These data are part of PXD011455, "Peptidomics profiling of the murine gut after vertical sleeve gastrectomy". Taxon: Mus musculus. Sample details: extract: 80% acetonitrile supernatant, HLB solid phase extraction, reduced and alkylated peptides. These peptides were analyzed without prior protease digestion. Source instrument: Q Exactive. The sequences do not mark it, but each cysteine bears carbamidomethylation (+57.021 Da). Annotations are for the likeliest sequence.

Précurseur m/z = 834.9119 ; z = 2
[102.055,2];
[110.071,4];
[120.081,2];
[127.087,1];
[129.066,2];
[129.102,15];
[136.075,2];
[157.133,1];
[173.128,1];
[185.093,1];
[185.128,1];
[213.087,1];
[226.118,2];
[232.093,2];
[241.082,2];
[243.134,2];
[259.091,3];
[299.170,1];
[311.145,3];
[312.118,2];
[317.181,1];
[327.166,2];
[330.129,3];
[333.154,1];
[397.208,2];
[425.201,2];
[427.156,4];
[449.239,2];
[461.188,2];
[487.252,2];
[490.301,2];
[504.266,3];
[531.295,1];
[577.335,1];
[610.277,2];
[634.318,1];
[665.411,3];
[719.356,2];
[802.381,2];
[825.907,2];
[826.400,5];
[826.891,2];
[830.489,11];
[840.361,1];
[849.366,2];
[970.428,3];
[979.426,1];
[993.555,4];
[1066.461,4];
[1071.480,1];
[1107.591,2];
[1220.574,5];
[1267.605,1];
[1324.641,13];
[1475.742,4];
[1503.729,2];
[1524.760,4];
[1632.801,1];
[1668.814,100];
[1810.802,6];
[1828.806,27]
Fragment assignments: Imm-F = 120.081 | Imm-Y = 136.075 | b3 = 232.093 | b4-H2O = 327.166 | y4 = 449.239 | y5 = 577.335 | y10^2+ = 634.318 | int PRKPSV = 665.411 | y12^2+ = 719.356 | parent-H2O^2+ = 825.907 | parent-NH3^2+ = 826.400 | y7 = 830.489 | y8 = 993.555 | y9 = 1107.591 | b11 = 1220.574 | y10 = 1267.605 | y11 = 1324.641 | a14 = 1475.742 | b14 = 1503.729 | y13 = 1524.760 | parent = 1668.814
Ranking:
- GSSLGCNYPRKPSVF | confident, 99%
Modified residues: only the fixed ones | Chemical formula: C73H113N21O22S | Calculated mass: 1667.8090 Da | Mass error: +0.2 ppm | Cleavages seen: 10 of 14 | Protein: Chymotrypsin-like elastase family member 2A (Cela2a, P05208) | Observed mass: 1667.809 Da